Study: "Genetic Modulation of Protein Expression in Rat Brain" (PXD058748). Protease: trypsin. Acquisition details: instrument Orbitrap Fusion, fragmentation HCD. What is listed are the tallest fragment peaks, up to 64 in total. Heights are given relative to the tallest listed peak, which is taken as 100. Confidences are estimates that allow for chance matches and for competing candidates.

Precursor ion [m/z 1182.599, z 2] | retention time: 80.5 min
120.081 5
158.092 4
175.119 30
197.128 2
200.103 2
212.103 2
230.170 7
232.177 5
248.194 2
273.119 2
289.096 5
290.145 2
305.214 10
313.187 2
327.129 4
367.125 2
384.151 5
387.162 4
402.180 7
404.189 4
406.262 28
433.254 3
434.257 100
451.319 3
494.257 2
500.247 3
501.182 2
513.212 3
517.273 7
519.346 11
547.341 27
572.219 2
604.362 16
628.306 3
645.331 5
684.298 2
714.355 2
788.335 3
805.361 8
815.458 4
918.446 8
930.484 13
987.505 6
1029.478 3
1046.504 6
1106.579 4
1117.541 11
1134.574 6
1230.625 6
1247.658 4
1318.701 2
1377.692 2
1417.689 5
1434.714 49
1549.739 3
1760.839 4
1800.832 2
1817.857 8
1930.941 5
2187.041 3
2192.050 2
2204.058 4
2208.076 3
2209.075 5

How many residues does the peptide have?
Residues: 18.

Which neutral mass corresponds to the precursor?
The calculation (m/z − 1.00728) × 2 returns 2363.183 Da.

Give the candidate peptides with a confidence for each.
[TMTpro]-EIGPNDGFLAQLC[Carbamidomethyl]QLNDR, confident

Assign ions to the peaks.
120.081 -> Imm-F; 158.092 -> y1-NH3; 175.119 -> y1; 200.103 -> AQ internal; 212.103 -> PN internal; 273.119 -> y2-NH3; 289.096 -> C[Carbamidomethyl]Q internal; 290.145 -> y2; 305.214 -> intact tag; 313.187 -> LAQ internal; 327.129 -> PND internal; 384.151 -> GPND internal; 387.162 -> y3-NH3; 402.180 -> QLC[Carbamidomethyl] internal; 404.189 -> y3; 406.262 -> a1; 434.257 -> b1; 500.247 -> y4-NH3; 517.273 -> y4; 519.346 -> a2; 547.341 -> b2; 604.362 -> b3; 628.306 -> y5-NH3; 645.331 -> y5; 788.335 -> y6-NH3; 805.361 -> y6; 815.458 -> b5; 918.446 -> y7; 930.484 -> b6; 987.505 -> b7; 1029.478 -> y8-NH3; 1046.504 -> y8; 1106.579 -> a8; 1117.541 -> y9; 1134.574 -> b8; 1230.625 -> y10; 1247.658 -> b9; 1318.701 -> b10; 1377.692 -> y11; 1417.689 -> y12-NH3; 1434.714 -> y12; 1549.739 -> y13; 1760.839 -> y15; 1800.832 -> y16-NH3; 1817.857 -> y16; 1930.941 -> y17

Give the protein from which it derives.
Dual specificity protein phosphatase (Dusp3, A0ABK0LDS2), residues 185 to 202 (not unique: other genes encoding it, 1).

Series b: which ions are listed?
b1, b2, b3, b5, b6, b7, b8, b9 and b10.

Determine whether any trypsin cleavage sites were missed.
It has none.